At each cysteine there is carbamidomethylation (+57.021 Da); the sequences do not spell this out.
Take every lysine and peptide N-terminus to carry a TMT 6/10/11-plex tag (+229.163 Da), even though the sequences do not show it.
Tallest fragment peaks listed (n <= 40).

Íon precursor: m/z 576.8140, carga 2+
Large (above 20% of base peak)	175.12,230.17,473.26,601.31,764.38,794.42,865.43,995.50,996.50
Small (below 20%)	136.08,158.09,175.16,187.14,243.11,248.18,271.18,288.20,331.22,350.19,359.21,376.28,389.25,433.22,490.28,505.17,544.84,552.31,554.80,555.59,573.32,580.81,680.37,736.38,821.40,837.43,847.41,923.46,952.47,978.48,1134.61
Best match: ENQYTLR 0.99
Elemental formula: C47[13C]4H82N13[15N]O16
Calculated monoisotopic mass: 1151.6138 Da
Error: -0.3 ppm
Matched intensity: 59%
Cleavages seen: 6 of 6
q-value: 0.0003
Source protein: Laminin subunit alpha-4 (Lama4, P97927)
Position in protein: 322-328
Protein's organism: Mus musculus
Order taken from the database: none
Fragment ions:
136.08 imm. Y
158.09 y1-17
175.12 y1
230.17 tag ion
243.11 internal-NQ
271.18 y2-17
288.20 y2
331.22 a1
359.21 b1
389.25 y3
473.26 b2
552.31 y4
573.32 a3
601.31 b3
680.37 y5
736.38 a4
764.38 b4
794.42 y6
837.43 a5
847.41 b5-18
865.43 b5

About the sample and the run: The sample originates from Mus musculus. Experimental condition: strain: C57BL/6J; genotype: wild type. The digesting enzyme was trypsin. The mass spectrometer was Orbitrap Fusion Lumos.